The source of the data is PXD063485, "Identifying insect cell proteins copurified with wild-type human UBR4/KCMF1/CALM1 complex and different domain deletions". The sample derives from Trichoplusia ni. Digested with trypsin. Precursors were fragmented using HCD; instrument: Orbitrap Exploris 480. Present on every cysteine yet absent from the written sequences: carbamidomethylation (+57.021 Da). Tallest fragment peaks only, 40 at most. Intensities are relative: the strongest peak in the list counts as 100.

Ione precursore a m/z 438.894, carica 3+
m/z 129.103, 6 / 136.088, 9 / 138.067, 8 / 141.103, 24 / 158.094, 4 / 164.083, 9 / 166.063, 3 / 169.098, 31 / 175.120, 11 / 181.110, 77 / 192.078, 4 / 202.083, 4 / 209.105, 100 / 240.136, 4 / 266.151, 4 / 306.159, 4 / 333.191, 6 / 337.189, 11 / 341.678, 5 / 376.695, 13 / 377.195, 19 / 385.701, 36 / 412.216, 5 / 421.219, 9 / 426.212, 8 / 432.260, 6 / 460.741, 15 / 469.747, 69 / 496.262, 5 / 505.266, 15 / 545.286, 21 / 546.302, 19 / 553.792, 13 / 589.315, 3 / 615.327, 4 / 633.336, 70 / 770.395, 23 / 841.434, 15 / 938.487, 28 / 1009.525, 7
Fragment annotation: 141.103 internal-AP-CO, 158.094 y1-NH3, 169.098 internal-AP, 175.120 y1, 181.110 a2, 202.083 internal-SN, 209.105 b2, 240.136 internal-APA, 266.151 internal-PAP, 306.159 b3, 333.191 y3, 337.189 internal-APAP, 341.678 b7(2+), 376.695 y7-H2O(2+), 377.195 b4, 385.701 y7(2+), 412.216 y8-H2O(2+), 421.219 y8(2+), 432.260 y4, 460.741 y9-H2O(2+), 469.747 y9(2+), 496.262 y10-H2O(2+), 505.266 y10(2+), 545.286 b6, 546.302 y5, 553.792 y11(2+), 589.315 y12(2+), 615.327 y6-H2O, 633.336 y6, 770.395 y7, 841.434 y8, 938.487 y9, 1009.525 y10
Peptide: HAPAPAHSNVSAR
Chance of being right: 99%
Competing matches: none
PTMs: none | Formula: C55H87N21O17 | Explained intensity: 94% | Backbone bonds with an ion: 11 of 12 | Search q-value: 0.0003 | Observed mass: 1313.660 Da | Residues whose order the peaks leave open: S11-A12